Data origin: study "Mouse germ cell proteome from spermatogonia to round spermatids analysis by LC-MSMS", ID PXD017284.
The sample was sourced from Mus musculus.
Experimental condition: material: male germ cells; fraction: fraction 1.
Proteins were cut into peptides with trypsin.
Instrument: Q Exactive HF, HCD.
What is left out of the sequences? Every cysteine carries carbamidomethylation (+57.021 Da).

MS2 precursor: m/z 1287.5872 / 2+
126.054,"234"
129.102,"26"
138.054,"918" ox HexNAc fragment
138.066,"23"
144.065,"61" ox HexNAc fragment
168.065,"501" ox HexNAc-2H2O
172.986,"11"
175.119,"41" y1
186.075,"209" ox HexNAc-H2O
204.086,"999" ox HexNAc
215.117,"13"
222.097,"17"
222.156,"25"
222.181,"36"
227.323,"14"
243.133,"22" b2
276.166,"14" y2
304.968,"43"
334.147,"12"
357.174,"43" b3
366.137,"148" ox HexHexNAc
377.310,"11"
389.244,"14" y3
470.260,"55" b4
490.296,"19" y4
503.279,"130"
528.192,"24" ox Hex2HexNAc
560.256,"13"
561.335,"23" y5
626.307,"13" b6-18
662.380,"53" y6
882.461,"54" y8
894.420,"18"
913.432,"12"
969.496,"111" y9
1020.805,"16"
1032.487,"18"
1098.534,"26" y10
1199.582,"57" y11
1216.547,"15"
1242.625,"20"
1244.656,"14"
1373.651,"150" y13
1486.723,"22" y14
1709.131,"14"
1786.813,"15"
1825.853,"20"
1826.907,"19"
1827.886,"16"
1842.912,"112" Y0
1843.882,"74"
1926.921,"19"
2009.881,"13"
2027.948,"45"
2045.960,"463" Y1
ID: LEN(HexNAc2Hex2)LSSTESGYTATLTR isolated at M+1 90%
Mods: an N-glycan of composition HexNAc2Hex2 on N3; Elemental formula: C105H173N23O51; Theoretical neutral mass: 2572.1651 Da; Cleavages seen: 13 of 16; Source protein: Lysosomal alpha-glucosidase (Gaa, P70699); Position in protein: 138-154; Species: Mus musculus; Precursor neutral mass: 2573.160 Da (M+1 peak)